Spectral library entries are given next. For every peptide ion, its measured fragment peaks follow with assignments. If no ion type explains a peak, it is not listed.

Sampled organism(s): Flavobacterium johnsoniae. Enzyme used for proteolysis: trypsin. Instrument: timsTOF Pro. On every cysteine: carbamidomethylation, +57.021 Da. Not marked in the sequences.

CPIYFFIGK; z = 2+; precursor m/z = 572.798
[353.17:18] [b3-H2O]
[371.17:100] [b3]
[464.29:59] [y4]
[492.78:29] [y8++]
[493.28:34] [y8++ iso1]
[563.80:51] [p-H2O++]
[564.27:38] [p-NH3++]
[611.36:57] [y5]
[668.34:23] [PIYFF internal]
[774.42:29] [y6]
[887.49:16] [y7]
[923.45:21] [b7-H2O]
[984.55:17] [y8]
Certainty: 99%

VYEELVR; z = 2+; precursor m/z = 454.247
[235.14:4] [a2]
[387.27:8] [y3]
[516.31:24] [y4]
[627.34:7] [y5-H2O]
[628.33:2] [y5-NH3]
[645.35:100] [y5]
[808.42:52] [y6]
Certainty: 99%